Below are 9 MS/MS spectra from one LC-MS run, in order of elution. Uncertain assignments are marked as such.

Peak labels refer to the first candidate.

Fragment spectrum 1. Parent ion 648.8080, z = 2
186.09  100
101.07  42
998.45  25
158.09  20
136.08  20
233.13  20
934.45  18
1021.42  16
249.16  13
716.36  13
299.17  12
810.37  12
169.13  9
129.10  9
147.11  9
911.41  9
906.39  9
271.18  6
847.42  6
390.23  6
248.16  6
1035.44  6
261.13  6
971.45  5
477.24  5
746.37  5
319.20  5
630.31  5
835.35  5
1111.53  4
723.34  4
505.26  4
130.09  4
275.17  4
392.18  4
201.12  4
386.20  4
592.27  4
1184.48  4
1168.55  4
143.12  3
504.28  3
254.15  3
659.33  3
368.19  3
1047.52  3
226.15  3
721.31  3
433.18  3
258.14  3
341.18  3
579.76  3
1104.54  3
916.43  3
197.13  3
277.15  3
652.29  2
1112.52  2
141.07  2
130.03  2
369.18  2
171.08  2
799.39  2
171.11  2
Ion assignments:
101.07,a1
129.10,y1-H2O
130.09,y1-NH3
143.12,internal GI-CO
147.11,y1
158.09,a2
171.11,internal GI
186.09,b2
201.12,internal IS
248.16,y2
258.14,internal GIS
271.18,a3
299.17,b3
319.20,y3
368.19,b4-H2O
386.20,b4
390.23,y4
505.26,y5
652.29,y6
659.33,y7-CH4SO
723.34,y7
746.37,y8-CH4SO
810.37,y8
847.42,y9-CH4SO
911.41,y9
934.45,y10-CH4SO
998.45,y10
1111.53,y11
1168.55,y12
Putative peptide: (+57.02)-AGISTSAM(+15.99)DAATK - 85% / anything else - 15%
Error: -1.0 ppm
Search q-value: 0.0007
Protein match: Uncharacterized protein (D9Q98_009537, A0A9D4YSM2)
Protein's organism: Chlorella vulgaris

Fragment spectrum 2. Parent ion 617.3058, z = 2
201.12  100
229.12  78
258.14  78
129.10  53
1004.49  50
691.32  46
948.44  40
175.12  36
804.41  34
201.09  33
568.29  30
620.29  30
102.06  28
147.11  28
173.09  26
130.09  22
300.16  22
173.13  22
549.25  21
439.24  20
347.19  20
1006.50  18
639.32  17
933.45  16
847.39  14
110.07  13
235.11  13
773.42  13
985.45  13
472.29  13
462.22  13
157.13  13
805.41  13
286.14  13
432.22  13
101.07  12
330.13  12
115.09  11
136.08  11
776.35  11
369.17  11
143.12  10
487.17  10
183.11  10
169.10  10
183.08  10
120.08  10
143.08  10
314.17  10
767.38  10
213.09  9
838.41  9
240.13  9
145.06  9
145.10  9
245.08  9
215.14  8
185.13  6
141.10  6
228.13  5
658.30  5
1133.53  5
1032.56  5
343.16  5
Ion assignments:
102.06,E immonium
115.09,internal AA-CO
129.10,y1-H2O
130.09,y1-NH3
143.08,internal AA
147.11,y1
157.13,internal LA-CO
173.09,internal EA-CO
183.08,internal EA-H2O
185.13,internal LA
201.09,internal EA
201.12,a2
229.12,b2
258.14,y2-H2O
300.16,b3
314.17,internal AEL
330.13,internal EAE
347.19,y3
462.22,y4
549.25,y5
620.29,y6
691.32,y7
804.41,y8
933.45,y9
1004.49,y10
1133.53,y11
Putative peptide: VEAELAASDAEK selected as M+1 - 99%
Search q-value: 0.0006
Protein match: Alpha-1,4 glucan phosphorylase (D9Q98_003955, A0A9D4YXN2)
Protein's organism: Chlorella vulgaris

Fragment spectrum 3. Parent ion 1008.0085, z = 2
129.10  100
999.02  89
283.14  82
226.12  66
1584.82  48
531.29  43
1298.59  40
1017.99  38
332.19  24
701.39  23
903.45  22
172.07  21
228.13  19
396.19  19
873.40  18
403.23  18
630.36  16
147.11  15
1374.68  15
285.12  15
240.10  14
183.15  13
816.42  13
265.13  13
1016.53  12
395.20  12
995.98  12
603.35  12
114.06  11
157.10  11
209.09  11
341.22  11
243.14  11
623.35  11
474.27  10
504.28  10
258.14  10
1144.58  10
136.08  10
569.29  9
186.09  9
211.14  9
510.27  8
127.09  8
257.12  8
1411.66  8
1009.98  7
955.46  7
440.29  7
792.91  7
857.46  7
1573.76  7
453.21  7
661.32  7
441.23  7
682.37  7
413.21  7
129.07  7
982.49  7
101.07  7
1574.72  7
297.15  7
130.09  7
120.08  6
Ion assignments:
101.07,Q immonium
129.10,a2
130.09,y1-NH3
136.08,Y immonium
147.11,y1
157.10,b2
228.13,b3
258.14,y2-NH3
341.22,b4
440.29,b5
603.35,b6
661.32,y6
873.40,y8
1298.59,y12
1411.66,y13
1574.72,y14
Putative peptide: GVAIVYLPAEQPDAEDAQK selected as M+1 - 99%
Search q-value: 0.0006
Protein match: Uncharacterized protein (D9Q98_006834, A0A9D4YUJ6)
Protein's organism: Chlorella vulgaris

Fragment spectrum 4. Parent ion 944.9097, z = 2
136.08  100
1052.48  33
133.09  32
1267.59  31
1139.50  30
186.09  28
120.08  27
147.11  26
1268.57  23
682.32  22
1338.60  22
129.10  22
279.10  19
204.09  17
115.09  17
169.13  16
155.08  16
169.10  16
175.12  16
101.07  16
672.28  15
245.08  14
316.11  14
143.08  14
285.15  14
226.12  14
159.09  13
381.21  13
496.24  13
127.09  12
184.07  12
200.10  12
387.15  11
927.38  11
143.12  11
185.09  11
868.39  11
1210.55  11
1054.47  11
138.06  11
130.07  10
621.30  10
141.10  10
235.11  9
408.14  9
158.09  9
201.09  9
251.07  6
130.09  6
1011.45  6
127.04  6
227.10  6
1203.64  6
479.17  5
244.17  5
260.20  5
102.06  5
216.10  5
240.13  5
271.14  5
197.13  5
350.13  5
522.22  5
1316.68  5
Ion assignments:
102.06,E immonium
115.09,a2
120.08,F immonium
129.10,y1-H2O
130.09,y1-NH3
136.08,Y immonium
143.08,b2
147.11,y1
159.09,W immonium
185.09,internal SP
200.10,internal AGA
201.09,internal EA
216.10,internal GAS
235.11,internal AY
245.08,internal DE
279.10,internal YD
316.11,internal DEA
350.13,internal AYD
381.21,y3
408.14,internal YDE
496.24,y4
672.28,internal PSWWD
682.32,y5
868.39,y6
1052.48,y8
1139.50,y9
1210.55,y10
1267.59,y11
1338.60,y12
Putative peptide: AAYDEAGASPSWWDSFK selected as M+1 - 99%
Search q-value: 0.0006
Protein match: Plant Late Embryo Abundant (LEA) related (D9Q98_008219, A0A9D4TGC3)
Protein's organism: Chlorella vulgaris

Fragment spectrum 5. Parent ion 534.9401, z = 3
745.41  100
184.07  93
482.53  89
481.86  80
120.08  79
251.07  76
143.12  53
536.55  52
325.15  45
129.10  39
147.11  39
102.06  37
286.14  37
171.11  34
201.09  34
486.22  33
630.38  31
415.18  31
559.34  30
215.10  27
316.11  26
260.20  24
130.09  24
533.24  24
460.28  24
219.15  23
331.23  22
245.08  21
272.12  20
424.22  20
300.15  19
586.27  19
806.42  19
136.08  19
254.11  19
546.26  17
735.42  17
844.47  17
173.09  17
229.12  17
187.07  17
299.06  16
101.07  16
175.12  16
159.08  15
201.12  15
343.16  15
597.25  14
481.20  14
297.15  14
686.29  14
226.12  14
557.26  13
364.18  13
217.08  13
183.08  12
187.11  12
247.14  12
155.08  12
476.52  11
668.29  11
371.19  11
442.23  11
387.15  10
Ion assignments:
102.06,a1
129.10,y1-H2O
130.09,y1-NH3
147.11,y1
173.09,a2
183.08,b2-H2O
201.09,b2
254.11,b3-H2O
260.20,y2
272.12,b3
286.14,internal AVD
300.15,internal EAV
316.11,internal DEA
325.15,b4-H2O
331.23,y3
343.16,b4
371.19,internal AVEA
415.18,internal AVDE
424.22,b5-H2O
442.23,b5
460.28,y4
557.26,b6
559.34,y5
630.38,y6
668.29,b7-H2O
686.29,b7
745.41,y7
844.47,y8
Putative peptide: EAAAVDEAVDAVEALK selected as M+2 - 99%
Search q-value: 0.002
Protein match: glutathione transferase (D9Q98_006413, A0A9D4TK61)
Protein's organism: Chlorella vulgaris

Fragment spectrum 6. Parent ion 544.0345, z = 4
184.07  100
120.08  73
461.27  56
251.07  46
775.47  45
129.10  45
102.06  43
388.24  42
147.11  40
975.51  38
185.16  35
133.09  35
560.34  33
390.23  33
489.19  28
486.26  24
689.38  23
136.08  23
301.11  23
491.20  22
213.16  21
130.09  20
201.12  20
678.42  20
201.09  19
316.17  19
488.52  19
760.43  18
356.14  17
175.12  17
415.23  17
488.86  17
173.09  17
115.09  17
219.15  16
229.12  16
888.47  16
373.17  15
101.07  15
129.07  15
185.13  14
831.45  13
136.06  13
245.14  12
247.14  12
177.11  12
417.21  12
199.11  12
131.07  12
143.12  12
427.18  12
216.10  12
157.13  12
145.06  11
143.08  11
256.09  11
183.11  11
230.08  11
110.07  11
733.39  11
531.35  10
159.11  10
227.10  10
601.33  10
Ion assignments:
102.06,E immonium
129.10,y1-H2O
130.09,y1-NH3
147.11,y1
185.16,a2
213.16,b2
216.10,internal SGA
301.11,internal AND
373.17,internal DSAV
390.23,y4
461.27,y5
486.26,b5
560.34,y6
689.38,y7
760.43,y8
831.45,y9
888.47,y10
975.51,y11
Putative peptide: VLDSAVGAANDAISGAAEVAGSVK selected as M+1 - 90%
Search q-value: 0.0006
Protein match: Plastid lipid-associated protein/fibrillin conserved domain-containing protein (D9Q98_000216, A0A9D4Z1C5)
Protein's organism: Chlorella vulgaris

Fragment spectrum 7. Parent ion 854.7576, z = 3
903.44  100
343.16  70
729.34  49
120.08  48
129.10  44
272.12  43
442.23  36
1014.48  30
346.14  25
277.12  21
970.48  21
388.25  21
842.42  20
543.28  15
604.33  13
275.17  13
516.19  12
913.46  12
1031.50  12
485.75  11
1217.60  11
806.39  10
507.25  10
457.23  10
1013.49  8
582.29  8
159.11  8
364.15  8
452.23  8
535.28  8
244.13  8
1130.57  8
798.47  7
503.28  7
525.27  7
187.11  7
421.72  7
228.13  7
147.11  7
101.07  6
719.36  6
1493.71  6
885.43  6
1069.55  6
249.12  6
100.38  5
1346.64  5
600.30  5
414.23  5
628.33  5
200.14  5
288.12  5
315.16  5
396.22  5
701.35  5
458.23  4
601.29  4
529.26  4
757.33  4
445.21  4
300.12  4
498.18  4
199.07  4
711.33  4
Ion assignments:
101.07,Q immonium
120.08,F immonium
129.10,a1
147.11,y1
159.11,internal SV-CO
187.11,internal SV
200.14,y2-H2O
228.13,internal VQ
244.13,a2
249.12,internal FE-CO
272.12,b2
275.17,y3
277.12,internal FE
288.12,internal TGE
300.12,internal PSD
315.16,a3
343.16,b3
346.14,internal FES-H2O
364.15,internal FES
388.25,y4
414.23,a4
442.23,b4
452.23,y9^2
503.28,y5
507.25,y10-H2O^2
516.19,internal PSDTD
525.27,b5-H2O
543.28,b5
582.29,b6-H2O
600.30,b6
604.33,y6
701.35,y7-H2O
711.33,b7-H2O
719.36,y7
729.34,b7
806.39,y8
842.42,b8
885.43,y9-H2O
903.44,y9
913.46,b9
970.48,b10
1013.49,y10-H2O
1014.48,y10-NH3
1031.50,y10
1069.55,b11
1130.57,y11
1217.60,y12
1346.64,y13
1493.71,y14
Putative peptide: (+57.02)-VDAVTGEIAGVFESVQPSDTDLGAK - 75% / anything else - 25%

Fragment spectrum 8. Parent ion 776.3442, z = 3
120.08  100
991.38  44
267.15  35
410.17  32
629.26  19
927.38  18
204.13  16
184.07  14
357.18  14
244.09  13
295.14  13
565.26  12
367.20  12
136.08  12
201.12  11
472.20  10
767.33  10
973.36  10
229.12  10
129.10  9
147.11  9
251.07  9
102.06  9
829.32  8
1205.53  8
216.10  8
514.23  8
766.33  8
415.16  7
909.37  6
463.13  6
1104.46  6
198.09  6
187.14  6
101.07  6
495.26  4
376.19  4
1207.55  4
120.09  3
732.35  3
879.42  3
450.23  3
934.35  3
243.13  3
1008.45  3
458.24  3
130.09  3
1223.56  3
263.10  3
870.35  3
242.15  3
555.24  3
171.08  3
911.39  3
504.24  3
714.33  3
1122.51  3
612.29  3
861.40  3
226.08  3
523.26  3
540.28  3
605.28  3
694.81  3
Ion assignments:
101.07,Q immonium
102.06,E immonium
120.08,F immonium
129.10,y1-H2O
130.09,y1-NH3
136.08,Y immonium
147.11,y1
198.09,internal NT-H2O
201.12,internal DL-CO
204.13,y2
216.10,internal NT
229.12,internal DL
242.15,internal LQ
243.13,internal LE
244.09,internal QD
263.10,internal FD
267.15,a2
295.14,b2
357.18,internal DLQ
367.20,y3
376.19,internal FDL
410.17,b3
415.16,y6-H2O^2
450.23,y4-CH4SO
472.20,internal DLQD
495.26,a4
504.24,internal FDLQ
514.23,y4
523.26,b4
565.26,y5-CH4SO
629.26,y5
766.33,b6
829.32,y6-H2O
861.40,b7-H2O
879.42,b7
927.38,y8-CH4SO
934.35,y7
973.36,y8-H2O
991.38,y8
1008.45,b8
1104.46,y9
1122.51,b9
1205.53,y10
1223.56,b10
Putative peptide: FFDLQDLENTIGSW(+31.99)DM(+15.99)YGK - 90%
Error: +0.3 ppm
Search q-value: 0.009
Protein match: Uncharacterized protein (D9Q98_005915, A0A9D4Z115)
Protein's organism: Chlorella vulgaris

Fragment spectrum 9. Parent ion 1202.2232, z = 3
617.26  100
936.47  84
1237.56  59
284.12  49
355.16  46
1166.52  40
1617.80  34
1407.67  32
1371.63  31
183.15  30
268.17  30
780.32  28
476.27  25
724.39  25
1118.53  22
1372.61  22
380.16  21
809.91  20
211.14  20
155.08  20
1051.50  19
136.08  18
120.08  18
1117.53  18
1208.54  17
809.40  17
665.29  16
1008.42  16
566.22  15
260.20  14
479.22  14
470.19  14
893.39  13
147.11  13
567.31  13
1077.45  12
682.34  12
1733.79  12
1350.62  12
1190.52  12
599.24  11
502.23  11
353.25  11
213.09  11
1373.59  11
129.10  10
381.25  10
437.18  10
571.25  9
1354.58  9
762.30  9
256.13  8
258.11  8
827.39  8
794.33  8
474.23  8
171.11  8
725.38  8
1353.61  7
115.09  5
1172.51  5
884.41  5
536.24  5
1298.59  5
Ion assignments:
120.08,F immonium
129.10,y1-H2O
136.08,Y immonium
147.11,y1
155.08,internal GP
171.11,internal LG
183.15,internal PL-CO
211.14,internal PL
213.09,internal DP
258.11,internal AGE
260.20,y2
268.17,internal PLG
284.12,internal PGE
355.16,internal PAGE
381.25,internal PLGL
470.19,internal PAGED
476.27,y4
479.22,b6
502.23,internal PGEAF
536.24,b7
567.31,internal PLGLAD
617.26,internal PGEAFD
665.29,b8
724.39,y6
762.30,b9-H2O
780.32,b9
809.40,y15^2
809.91,y15^2 iso1
893.39,b10
936.47,y8
1008.42,b11
1051.50,y9
1077.45,b12-H2O
1117.53,y21^2
1166.52,y10
1190.52,b13-H2O
1208.54,b13
1237.56,y11
1350.62,y12
1353.61,b14-H2O
1354.58,b14-NH3
1371.63,b14
1407.67,y13
1617.80,y15
Putative peptide: VN(-17.03)GGPAGEDLDSLYPGEAFDPLGLADDPDTFSELK - 65% / anything else - 35%

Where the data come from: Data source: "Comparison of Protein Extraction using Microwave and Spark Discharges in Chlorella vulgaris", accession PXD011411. Sample: Chlorella vulgaris. Recorded for this sample: material: whole cells; treatment: spark discharge; extract: pellet; time: directly processed. Protease: trypsin. The instrument was Q Exactive, and the fragmentation method was HCD.